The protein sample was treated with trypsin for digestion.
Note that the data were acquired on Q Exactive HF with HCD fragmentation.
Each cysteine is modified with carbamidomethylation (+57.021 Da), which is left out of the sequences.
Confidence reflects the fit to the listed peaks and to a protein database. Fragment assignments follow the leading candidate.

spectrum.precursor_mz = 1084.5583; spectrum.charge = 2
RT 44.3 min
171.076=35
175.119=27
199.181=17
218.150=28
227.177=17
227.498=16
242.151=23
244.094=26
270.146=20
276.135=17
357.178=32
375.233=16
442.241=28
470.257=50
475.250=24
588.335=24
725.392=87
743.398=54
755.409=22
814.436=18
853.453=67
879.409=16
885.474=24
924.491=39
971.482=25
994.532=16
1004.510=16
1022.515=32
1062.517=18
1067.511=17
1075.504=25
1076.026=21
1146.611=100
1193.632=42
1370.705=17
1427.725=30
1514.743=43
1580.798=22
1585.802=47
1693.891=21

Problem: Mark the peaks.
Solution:
218.150 y_2 +AK
475.250 y_4 +QE
588.335 y_5 +L
1146.611 y_10
1370.705 y_12 +SH
1427.725 y_13 +G
1514.743 y_14 +S
1585.802 y_15 +A
971.482 y_18(2+) +QDI
227.177 b_2 +IL
470.257 b_4 +QD
885.474 b_9
1022.515 b_10 +H
1580.798 b_15
1693.891 b_16 +L
1004.510 b_10-H2O
199.181 a_2
994.532 a_10
242.151 LQ internal
244.094 QD internal
357.178 LQD internal

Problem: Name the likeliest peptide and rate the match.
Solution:
1. ILQDIASGSHPFSQVLQEAK (0.90)

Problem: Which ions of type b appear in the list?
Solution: b2, b4, b9, b10, b15 and b16.